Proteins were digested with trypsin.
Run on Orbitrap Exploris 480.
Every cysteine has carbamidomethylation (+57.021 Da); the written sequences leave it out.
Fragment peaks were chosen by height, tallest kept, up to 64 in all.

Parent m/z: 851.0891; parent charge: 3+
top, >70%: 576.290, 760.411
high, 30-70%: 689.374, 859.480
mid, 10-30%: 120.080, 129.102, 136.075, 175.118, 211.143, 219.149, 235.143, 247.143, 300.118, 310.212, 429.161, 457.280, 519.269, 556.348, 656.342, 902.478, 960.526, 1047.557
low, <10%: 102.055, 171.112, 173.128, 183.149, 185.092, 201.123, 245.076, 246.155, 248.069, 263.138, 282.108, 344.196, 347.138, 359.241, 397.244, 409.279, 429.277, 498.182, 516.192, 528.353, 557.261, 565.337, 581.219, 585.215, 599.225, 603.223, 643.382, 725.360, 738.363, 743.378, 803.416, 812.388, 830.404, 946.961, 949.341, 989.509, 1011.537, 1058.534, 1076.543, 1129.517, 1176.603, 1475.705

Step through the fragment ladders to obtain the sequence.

With m/z 851.0891 and charge 3+, the precursor has a neutral mass of 2550.245 Da.

y series read C-terminus first; origin at water plus a proton (19.018):
y1 175.118: +156.100 = R
y2 246.155: +71.037 = A
y3 359.241: +113.086 = L/I
y4 519.269: +160.028 = C(+57.02)
y5 576.290: +57.021 = G
y6 689.374: +113.084 = L/I
y7 760.411: +71.037 = A
y8 859.480: +99.069 = V
y9 960.526: +101.046 = T
y10 1047.557: +87.031 = S
y11 1176.603: +129.046 = E
y? 1475.705: +299.102 = a stretch that the mass alone does not identify
Final y -> MH+: 1075.55 = a stretch that the mass alone does not identify

b series, N-terminal end first, starting from the mass of a proton (1.007):
b2 247.143: +246.136 = possibly F + V (order not shown)
b3 344.196: +97.053 = P
b4 457.280: +113.084 = L/I
b5 556.348: +99.068 = V
b6 643.382: +87.034 = S
b7 803.416: +160.034 = C(+57.02)
b8 902.478: +99.062 = V
b9 989.509: +87.031 = S
b10 1076.543: +87.034 = S

The steps fix <246.136>PLVSCVSS<299.102>ESTVALGCLAR, where a mass stands for residues that they leave open. L is written for L/I.

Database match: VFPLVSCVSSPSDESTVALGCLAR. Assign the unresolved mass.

246.136 = VF (calculated 246.137)
299.102 = PSD (calculated 299.112)
Peptide mass: 2550.246 Da (calculated).

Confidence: confident
Labelled peaks: 175.12 (y1); 246.16 (y2); 359.24 (y3); 519.27 (y4); 576.29 (y5); 689.37 (y6); 760.41 (y7); 859.48 (y8); 960.53 (y9); 1047.56 (y10); 1176.60 (y11); 1475.71 (y14); 738.36 (y14(2+)); 247.14 (b2); 344.20 (b3); 457.28 (b4); 556.35 (b5); 643.38 (b6); 803.42 (b7); 902.48 (b8); 989.51 (b9); 1076.54 (b10); 743.38 (y7-17); 1058.53 (b10-18); 219.15 (a2); 528.35 (a5); 171.11 (int(VA)); 173.13 (int(TV-28)); 183.15 (int(PL-28)); 185.09 (int(SP)); 201.12 (int(TV)); 211.14 (int(PL)); 245.08 (int(DE)); 248.07 (int(SC)); 282.11 (int(PSD-18)); 300.12 (int(PSD)); 310.21 (int(PLV)); 347.14 (int(VSC)); 397.24 (int(PLVS)); 429.16 (int(PSDE)); 516.19 (int(PSDES)); 656.34 (int(PLVSCV)); 102.06 (immonium E); 120.08 (immonium F)